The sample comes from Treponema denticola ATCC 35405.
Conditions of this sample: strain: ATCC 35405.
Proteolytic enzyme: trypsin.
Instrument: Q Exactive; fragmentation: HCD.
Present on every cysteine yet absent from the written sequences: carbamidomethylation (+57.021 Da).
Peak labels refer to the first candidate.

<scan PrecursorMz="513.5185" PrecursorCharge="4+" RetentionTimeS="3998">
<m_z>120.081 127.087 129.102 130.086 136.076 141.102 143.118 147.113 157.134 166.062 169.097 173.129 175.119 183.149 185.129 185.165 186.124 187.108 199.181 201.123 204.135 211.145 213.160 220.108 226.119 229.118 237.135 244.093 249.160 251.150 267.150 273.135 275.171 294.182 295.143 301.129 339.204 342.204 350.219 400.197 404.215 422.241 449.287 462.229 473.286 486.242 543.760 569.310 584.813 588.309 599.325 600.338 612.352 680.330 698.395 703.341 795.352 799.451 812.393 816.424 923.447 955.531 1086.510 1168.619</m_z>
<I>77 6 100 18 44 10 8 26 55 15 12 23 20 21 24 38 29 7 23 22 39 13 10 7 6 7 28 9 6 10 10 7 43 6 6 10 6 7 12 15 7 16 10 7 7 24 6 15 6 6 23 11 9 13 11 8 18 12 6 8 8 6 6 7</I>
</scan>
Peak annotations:
147.113	y1
204.135	y2
275.171	y3
404.215	y4
680.330	y6
795.352	y7
923.447	y8
462.229	y8++
1086.510	y9
543.760	y9++
129.102	y1-H2O
130.086	y1-NH3
187.108	y2-NH3
186.124	a2
350.219	internal-VLH
120.081	immonium F
136.076	immonium Y
Proposed peptides:
* NVLHTSLTVYKDFEEAGK: 0.90
Modifications: none | Elemental formula: C92H143N23O30 | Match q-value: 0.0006 | Species: Treponema denticola | Measured neutral mass: 2050.045 Da | Residues the ladder does not order: N1-V9, F13-E14